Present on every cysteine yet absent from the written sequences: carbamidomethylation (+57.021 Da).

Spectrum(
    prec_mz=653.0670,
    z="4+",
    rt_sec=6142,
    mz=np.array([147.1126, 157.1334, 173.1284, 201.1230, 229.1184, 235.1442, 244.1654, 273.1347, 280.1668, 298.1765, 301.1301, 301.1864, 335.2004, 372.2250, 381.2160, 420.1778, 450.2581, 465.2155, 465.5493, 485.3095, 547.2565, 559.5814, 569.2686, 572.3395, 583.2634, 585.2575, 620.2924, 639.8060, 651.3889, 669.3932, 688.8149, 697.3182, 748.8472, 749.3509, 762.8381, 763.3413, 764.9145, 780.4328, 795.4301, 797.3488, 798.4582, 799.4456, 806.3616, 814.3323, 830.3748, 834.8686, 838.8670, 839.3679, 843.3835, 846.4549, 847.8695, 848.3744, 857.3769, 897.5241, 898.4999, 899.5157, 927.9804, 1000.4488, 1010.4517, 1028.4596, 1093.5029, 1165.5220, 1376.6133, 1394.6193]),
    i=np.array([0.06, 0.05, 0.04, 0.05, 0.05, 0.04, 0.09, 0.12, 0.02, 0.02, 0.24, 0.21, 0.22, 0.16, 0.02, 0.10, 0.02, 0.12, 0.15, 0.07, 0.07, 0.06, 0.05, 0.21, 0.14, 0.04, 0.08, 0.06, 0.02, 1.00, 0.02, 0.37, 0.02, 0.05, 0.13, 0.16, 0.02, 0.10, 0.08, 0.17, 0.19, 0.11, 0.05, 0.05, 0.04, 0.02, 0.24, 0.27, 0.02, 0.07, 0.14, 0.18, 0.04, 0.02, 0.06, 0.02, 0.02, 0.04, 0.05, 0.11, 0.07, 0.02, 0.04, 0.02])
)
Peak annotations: 147.11 y1, 173.13 int(TV-CO), 201.12 int(TV), 229.12 int(LD), 244.17 y2, 273.13 a2, 280.17 int(PSL-H2O), 298.18 int(PSL), 301.13 b2, 301.19 y3, 335.20 y7++, 372.23 y4, 420.18 b3-H2O, 465.22 b11+++, 465.55 b11+++ iso1, 485.31 y5, 572.34 y6, 583.26 b9++, 585.26 b4, 639.81 b10++, 651.39 y7-H2O, 669.39 y7, 697.32 b11++, 762.84 b12++, 763.34 b12++ iso1, 780.43 y8-H2O, 797.35 b13-H2O++, 806.36 b13++, 814.33 b6, 847.87 b14-H2O++, 848.37 b14-H2O++ iso1, 1010.45 b8-H2O, 1028.46 b8, 1165.52 b9, 1376.61 b11-NH3
Top candidate: HYHFNDTLHLDMSTVEPSLAGPK
ID confidence: confident
Next best: -
Modifications: none; Precursor mass error: +0.3 ppm; Explained intensity: 72%; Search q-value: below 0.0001; Protein's organism: Bdellovibrio bacteriovorus; Order not fixed by the main ion series: H1-Y2, H3-F4, N5-D6, T7-L8, T14-E16

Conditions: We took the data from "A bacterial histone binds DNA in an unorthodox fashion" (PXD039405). Conditions of this sample: organism: Bdellovibrio bacteriovorus; material: cells; extract: whole cell extract; method: Q Exactive, HCD, 120 min gradient. Proteins were digested with trypsin. The peptide ions were fragmented by HCD.